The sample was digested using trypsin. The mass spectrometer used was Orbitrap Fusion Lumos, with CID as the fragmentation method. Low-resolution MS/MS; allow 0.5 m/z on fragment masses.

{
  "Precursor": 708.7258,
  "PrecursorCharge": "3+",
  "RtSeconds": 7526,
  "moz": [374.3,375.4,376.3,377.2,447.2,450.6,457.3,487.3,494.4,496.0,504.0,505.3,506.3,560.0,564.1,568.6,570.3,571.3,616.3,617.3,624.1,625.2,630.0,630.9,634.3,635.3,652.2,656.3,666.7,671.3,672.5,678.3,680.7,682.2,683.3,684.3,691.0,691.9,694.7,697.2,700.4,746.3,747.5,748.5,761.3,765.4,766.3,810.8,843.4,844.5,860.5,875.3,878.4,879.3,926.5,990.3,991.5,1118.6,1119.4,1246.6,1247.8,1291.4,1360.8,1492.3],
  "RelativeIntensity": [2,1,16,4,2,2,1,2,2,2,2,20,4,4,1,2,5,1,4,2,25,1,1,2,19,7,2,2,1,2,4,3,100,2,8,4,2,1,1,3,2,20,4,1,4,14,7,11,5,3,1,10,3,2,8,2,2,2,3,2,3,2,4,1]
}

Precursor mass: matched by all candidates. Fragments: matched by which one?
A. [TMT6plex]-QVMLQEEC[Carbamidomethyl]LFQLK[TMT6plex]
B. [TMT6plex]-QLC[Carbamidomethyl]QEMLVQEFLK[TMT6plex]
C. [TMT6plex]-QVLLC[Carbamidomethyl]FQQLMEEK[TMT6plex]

(C)

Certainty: 0.99
What each peak is: 376.3 -> y1; 377.2 -> y1 M+1; 496.0 -> b6^2; 505.3 -> y2; 506.3 -> y2 M+1; 560.0 -> b7^2; 570.3 -> b3; 571.3 -> b3 M+1; 616.3 -> y3-H2O; 624.1 -> b8^2; 634.3 -> y3; 635.3 -> y3 M+1; 680.7 -> b9^2; 683.3 -> b4; 684.3 -> b4 M+1; 746.3 -> b10^2; 765.4 -> y4; 766.3 -> y4 M+1; 810.8 -> b11^2; 843.4 -> b5; 844.5 -> b5 M+1; 878.4 -> y5; 1118.6 -> b7; 1246.6 -> b8